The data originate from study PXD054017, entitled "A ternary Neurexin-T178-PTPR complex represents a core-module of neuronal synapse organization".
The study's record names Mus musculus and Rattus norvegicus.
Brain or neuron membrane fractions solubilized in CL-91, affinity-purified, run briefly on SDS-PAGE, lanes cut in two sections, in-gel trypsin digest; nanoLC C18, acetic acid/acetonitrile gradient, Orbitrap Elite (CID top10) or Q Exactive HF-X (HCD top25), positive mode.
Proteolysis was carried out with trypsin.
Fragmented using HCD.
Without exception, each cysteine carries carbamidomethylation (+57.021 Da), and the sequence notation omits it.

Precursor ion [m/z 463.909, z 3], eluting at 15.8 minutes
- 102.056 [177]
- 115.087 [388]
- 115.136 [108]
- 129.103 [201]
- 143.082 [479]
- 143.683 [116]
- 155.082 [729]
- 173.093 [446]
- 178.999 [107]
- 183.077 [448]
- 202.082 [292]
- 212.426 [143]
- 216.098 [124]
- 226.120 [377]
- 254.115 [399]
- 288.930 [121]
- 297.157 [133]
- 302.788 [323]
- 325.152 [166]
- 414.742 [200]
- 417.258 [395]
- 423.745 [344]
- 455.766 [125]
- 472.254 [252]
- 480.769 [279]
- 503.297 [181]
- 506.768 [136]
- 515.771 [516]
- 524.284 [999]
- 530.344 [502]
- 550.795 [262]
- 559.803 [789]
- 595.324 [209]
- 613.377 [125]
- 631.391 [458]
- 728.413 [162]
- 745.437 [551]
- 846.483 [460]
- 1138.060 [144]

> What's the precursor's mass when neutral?
The neutral mass is 1388.705 Da, from (m/z − 1.00728) × 3.

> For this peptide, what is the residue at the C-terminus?
Lysine [K].

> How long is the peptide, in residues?
It has 13 residues.

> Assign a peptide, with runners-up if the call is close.
EAAASNTNTLNRK (near certain, 99%)

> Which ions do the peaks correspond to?
417.258  y3
530.344  y4
631.391  y5
745.437  y6
846.483  y7
423.745  y7++
480.769  y8++
524.284  y9++
559.803  y10++
595.324  y11++
129.103  y1-H2O
613.377  y5-H2O
728.413  y6-NH3
414.742  y7-H2O++
472.254  y8-NH3++
515.771  y9-NH3++
550.795  y10-H2O++
183.077  b2-H2O
254.115  b3-H2O
325.152  b4-H2O
102.056  a1
173.093  a2
115.087  int. AA-CO
143.082  int. AA
202.082  int. SN
216.098  int. NT

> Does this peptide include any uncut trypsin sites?
Yes; the enzyme missed 1, after R12.

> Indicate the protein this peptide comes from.
Voltage-dependent calcium channel gamma-8 subunit (Cacng8, Q8VHW2, Mus musculus), residues 407 to 419; number of other genes with the same peptide: 1.